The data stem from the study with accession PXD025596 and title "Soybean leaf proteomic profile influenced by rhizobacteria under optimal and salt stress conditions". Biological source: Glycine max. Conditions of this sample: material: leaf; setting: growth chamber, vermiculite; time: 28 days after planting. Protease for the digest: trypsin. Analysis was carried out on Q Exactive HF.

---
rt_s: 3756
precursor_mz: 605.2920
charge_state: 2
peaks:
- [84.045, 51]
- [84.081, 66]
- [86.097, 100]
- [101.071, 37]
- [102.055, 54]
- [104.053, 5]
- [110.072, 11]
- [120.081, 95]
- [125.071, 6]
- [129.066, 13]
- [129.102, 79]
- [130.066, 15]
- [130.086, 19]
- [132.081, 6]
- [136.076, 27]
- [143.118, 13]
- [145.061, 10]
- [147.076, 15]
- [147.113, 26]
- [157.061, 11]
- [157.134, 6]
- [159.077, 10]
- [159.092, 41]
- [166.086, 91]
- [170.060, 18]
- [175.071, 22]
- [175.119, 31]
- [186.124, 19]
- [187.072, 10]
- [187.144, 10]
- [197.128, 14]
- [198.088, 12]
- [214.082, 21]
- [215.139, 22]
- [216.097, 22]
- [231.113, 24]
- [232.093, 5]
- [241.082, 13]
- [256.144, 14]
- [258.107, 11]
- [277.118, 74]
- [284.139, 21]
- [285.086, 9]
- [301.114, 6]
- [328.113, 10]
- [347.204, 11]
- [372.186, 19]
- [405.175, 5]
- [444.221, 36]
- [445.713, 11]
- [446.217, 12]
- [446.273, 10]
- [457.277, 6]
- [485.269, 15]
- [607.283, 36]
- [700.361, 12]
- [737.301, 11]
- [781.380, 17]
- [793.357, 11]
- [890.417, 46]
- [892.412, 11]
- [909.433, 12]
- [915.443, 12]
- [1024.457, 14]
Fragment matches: 166.086 y1; 1024.457 y10; 186.124 b2; 372.186 b4; 485.269 b5; 700.361 b8; 915.443 b10; 277.118 y2-H2O; 405.175 y3-H2O; 457.277 a5; 198.088 GSA-H2O internal; 216.097 GSA internal; 84.045 imm E-H2O; 84.081 imm K-NH3; 86.097 imm L/I; 101.071 imm Q; 102.055 imm E; 120.081 imm F
Best candidate: GKGEIGSASQEF, 99%
Elemental formula: C51H80N14O20
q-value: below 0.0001
Stretches of unproven order: G1-K2, G3-E4, G6-A8, S9-Q10